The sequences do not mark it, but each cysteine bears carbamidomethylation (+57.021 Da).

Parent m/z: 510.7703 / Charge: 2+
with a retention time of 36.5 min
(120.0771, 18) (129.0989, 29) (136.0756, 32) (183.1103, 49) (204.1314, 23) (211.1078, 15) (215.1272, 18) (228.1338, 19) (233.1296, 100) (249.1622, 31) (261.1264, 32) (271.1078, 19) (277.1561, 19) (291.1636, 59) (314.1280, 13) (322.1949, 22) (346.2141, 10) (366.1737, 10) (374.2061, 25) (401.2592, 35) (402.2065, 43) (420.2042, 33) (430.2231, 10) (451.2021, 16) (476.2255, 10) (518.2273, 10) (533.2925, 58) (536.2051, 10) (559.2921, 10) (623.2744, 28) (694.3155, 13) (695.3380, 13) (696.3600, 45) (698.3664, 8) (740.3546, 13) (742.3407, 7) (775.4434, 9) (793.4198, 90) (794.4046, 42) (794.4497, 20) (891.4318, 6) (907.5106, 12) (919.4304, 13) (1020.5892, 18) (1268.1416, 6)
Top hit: LNPYIESGK
Reliability: 99%
Also possible: n/a
Chemical formula: C46H73N11O15
Mass error: -2.7 ppm
Matched intensity: 36%
Backbone bonds with an ion: 6 of 8
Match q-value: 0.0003
Observed mass: 1019.526 Da
Ion assignments: 136.0756 -> imm. Y; 204.1314 -> y2+; 211.1078 -> b2-NH3+; 228.1338 -> b2+; 291.1636 -> y3+; 374.2061 -> int. PYI; 420.2042 -> y4+; 533.2925 -> y5+; 696.3600 -> y6+; 793.4198 -> y7+

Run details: Sample from Arabidopsis thaliana. Peptides were generated by digestion with trypsin.